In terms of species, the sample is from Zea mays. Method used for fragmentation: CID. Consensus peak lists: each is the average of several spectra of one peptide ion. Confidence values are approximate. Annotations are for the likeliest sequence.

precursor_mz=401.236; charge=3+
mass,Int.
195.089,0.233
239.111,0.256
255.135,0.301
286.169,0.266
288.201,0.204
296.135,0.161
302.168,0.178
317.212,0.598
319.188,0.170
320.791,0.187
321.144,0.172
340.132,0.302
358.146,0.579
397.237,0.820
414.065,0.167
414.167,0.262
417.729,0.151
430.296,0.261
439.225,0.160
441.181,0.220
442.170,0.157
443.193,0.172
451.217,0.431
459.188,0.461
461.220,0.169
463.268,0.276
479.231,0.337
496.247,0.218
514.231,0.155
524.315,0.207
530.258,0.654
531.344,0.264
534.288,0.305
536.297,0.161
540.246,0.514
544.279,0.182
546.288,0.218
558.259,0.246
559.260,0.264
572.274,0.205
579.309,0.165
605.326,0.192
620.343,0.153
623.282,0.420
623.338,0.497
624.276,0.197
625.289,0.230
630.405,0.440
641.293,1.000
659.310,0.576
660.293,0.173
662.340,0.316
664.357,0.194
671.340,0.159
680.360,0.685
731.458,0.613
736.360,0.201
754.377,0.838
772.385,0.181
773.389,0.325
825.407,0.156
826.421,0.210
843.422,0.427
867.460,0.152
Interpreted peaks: 317.212 = y3 | 430.296 = y4 | 531.344 = y5 | 630.405 = y6 | 731.458 = y7 | 463.268 = y9++ | 572.274 = b5 | 671.340 = b6 | 772.385 = b7 | 754.377 = b7-H2O | 867.460 = b8-H2O | 544.279 = a5 | 286.169 = internal TIA | 296.135 = internal GHT | 302.168 = internal TVT | 358.146 = internal YGH | 439.225 = internal HTVT | 459.188 = internal YGHT
Peptide: LYGHTVTIAVK, firm, 99%
Elemental formula: C56H92N14O15 | Theoretical neutral mass: 1200.6867 Da | Cleavages seen: 6 of 10 | Order not shown by the fragments: L1-Y2, G3-H4, A9-K11